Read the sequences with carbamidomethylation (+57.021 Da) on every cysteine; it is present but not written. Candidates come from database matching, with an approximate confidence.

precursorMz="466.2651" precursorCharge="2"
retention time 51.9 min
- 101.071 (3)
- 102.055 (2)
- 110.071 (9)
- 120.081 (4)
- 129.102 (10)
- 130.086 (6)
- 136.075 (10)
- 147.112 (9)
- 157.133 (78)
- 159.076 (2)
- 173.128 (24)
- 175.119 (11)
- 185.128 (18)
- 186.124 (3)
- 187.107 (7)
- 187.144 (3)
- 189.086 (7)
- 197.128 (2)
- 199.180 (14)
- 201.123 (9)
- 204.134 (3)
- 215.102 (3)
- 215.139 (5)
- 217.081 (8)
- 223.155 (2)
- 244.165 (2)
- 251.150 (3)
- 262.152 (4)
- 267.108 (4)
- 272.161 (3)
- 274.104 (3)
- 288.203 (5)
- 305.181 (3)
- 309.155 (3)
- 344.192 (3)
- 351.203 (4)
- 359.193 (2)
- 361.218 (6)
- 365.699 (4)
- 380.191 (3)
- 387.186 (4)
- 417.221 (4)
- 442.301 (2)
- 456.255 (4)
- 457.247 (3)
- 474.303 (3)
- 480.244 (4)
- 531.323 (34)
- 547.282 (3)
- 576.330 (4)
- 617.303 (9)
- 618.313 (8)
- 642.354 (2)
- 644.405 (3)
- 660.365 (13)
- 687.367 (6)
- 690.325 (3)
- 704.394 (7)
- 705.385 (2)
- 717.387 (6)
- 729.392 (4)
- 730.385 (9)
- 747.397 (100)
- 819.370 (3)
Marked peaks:
y1 +R 175.119
y2 +S 262.152
y3 +V 361.218
y4 +L 474.303
y5 +G 531.323
y6 +E 660.365
y7 +S 747.397
b2 +AI 185.128
b3 +S 272.161
y3-NH3 344.192
y6-H2O 642.354
y7-H2O 729.392
a2 157.133
a3 244.165
internal IS-CO 173.128
internal VS 187.107
internal SE-CO 189.086
internal IS 201.123
internal SE 217.081
internal SEG 274.104
internal ISEG 387.186
imm(E) 102.055
Likeliest peptide: AISEGLVSR
Match probability: 0.99
Molecular formula: C39H70N12O14; Error: +2.4 ppm; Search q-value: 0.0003; Order not shown by the fragments: A1-I2

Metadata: Proteolytic enzyme: trypsin. MS/MS fragmentation: HCD.